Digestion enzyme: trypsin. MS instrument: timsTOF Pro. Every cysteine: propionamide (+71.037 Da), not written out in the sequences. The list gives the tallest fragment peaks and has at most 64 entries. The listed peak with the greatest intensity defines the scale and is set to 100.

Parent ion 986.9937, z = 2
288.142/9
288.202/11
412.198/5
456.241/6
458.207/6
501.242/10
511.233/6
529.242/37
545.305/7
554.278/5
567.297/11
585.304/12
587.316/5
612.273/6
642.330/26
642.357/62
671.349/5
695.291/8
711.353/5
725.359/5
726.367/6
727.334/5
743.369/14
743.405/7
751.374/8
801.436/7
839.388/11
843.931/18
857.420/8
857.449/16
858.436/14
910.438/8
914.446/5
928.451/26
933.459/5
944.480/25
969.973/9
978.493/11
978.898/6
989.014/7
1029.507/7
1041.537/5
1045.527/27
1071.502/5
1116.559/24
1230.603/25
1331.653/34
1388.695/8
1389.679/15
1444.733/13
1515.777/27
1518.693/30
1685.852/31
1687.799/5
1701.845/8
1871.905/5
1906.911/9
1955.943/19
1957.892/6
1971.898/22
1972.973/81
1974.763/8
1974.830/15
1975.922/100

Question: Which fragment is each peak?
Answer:
ion	m/z
y2	288.202
y4	545.305
y5	642.357
y6	743.405
y8	857.449
y9	944.480
y10	1045.527
y11	1116.559
y12	1230.603
y13	1331.653
y14	1444.733
y15	1515.777
y16	1701.845
b4	458.207
b5	529.242
b6	642.330
b7	743.369
b8	857.420
b9	928.451
b10	1029.507
y6-NH3	726.367
b5-H2O	511.233
b7-H2O	725.359
b9-H2O	910.438
a5	501.242
prec-NH3++	978.493
prec	1972.973

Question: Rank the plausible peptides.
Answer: EAAWAITNATSGGTPEQIR
Certainty: very strong, 99%

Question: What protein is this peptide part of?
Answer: Importin subunit alpha-6 (KPNA5, O15131), residues 400 to 418; it is shared, with other genes numbering 1.

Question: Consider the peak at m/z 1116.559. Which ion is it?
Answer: At m/z 1116.559: y11, corresponding to the last 11 residues (ATSGGTPEQIR), charge 1+.

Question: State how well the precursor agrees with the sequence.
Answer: theoretical_mz=986.9898; error=+4.0 ppm.